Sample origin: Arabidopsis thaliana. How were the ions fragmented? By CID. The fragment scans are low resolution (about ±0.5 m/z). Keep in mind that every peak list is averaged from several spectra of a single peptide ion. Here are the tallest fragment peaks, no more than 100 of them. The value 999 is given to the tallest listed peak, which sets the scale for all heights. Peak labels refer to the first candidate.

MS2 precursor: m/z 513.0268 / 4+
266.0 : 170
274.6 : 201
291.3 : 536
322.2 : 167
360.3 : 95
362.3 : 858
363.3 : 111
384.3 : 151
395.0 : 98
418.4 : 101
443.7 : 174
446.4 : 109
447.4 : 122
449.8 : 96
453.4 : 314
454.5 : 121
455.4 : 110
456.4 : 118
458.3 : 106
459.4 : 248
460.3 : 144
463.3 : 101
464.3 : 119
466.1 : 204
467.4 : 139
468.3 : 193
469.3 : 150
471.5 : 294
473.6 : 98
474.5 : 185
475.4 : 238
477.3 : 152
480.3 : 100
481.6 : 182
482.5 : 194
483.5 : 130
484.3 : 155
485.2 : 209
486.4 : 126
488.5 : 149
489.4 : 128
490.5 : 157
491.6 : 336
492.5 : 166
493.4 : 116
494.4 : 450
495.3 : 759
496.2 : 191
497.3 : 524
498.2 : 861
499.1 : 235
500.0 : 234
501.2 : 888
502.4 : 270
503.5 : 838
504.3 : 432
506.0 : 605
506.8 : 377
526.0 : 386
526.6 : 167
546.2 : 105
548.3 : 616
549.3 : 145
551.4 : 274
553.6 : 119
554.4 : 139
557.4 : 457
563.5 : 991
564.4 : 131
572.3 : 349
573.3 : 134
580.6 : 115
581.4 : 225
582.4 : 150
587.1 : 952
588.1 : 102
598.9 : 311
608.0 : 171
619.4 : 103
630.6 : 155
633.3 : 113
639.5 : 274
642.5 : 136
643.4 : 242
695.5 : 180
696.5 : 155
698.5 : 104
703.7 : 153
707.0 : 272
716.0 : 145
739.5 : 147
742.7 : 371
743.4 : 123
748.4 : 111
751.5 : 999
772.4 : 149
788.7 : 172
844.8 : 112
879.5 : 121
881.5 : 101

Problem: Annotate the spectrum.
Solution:
m/z 291.3: y1
m/z 362.3: y2
m/z 548.3: y3
m/z 619.4: y4
m/z 748.4: y5
m/z 639.5: y10^2
m/z 739.5: y12^2
m/z 459.4: b4
m/z 572.3: b5
m/z 643.4: b6
m/z 772.4: b7
m/z 551.4: b10^2
m/z 608.0: b11^2
m/z 716.0: b13^2
m/z 751.5: b14^2
m/z 598.9: b11-18^2
m/z 363.3: y2 isotope
m/z 549.3: y3 isotope
m/z 573.3: b5 isotope

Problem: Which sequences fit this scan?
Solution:
#1 [+144.1021]-VSAGLAENQSLSEAWAK[+144.1021]: 99%

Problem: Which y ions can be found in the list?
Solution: y1, y2, y3, y4, y5, y10 and y12.

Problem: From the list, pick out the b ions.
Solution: b4, b5, b6, b7, b10, b11, b13 and b14.

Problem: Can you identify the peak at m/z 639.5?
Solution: The ion at m/z 639.5 is y10^2, corresponding to the last 10 residues (NQSLSEAWAK), charge 2+.

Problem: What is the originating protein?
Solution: Photosystem II CP47 reaction center protein (psbB, P56777), residues 288 to 304.